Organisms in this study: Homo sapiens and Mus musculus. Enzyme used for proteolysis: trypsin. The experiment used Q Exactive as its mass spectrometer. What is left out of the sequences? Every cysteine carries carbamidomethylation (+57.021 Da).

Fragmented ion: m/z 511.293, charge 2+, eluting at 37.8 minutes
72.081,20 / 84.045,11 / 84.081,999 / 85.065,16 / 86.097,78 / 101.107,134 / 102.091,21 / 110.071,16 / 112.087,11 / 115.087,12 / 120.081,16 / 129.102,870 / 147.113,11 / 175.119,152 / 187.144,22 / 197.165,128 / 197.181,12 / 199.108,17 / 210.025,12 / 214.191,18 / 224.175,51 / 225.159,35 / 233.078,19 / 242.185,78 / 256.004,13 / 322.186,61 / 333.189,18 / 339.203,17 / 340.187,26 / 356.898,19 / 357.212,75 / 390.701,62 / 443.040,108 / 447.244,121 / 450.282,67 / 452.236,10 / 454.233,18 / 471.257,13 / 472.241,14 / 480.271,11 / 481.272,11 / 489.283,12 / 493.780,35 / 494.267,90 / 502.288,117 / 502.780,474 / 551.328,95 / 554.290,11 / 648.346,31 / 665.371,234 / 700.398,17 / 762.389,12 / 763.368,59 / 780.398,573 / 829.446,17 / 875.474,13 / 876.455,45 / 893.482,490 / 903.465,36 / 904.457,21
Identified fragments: 175.12 [y_1], 322.19 [y_2], 450.28 [y_3], 551.33 [y_4], 665.37 [y_5], 333.19 [y_5 2+], 780.40 [y_6], 390.70 [y_6 2+], 893.48 [y_7], 447.24 [y_7 2+], 242.19 [b_2], 357.21 [b_3], 471.26 [b_4], 700.40 [b_6], 648.35 [y_5-NH3], 762.39 [y_6-H2O], 763.37 [y_6-NH3], 875.47 [y_7-H2O], 876.46 [y_7-NH3], 224.18 [b_2-H2O], 225.16 [b_2-NH3], 339.20 [b_3-H2O], 340.19 [b_3-NH3], 454.23 [b_4-NH3], 554.29 [b_5-H2O], 101.11 [a_1], 214.19 [a_2], 502.29 [parent-H2O 2+], 502.78 [parent-NH3 2+], 84.08 [imm(K-NH3)], 86.10 [imm(L/I)], 112.09 [imm(R-NH3)], 120.08 [imm(F)]
Proposed peptide: KLDNTKFR, confident, 99%
Modifications: none
Chemical formula: C45H76N14O13
Share of listed intensity explained: 73%
Cleavages seen: 7 of 7
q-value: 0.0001
Precursor neutral mass: 1020.571 Da
Stretches of unproven order: none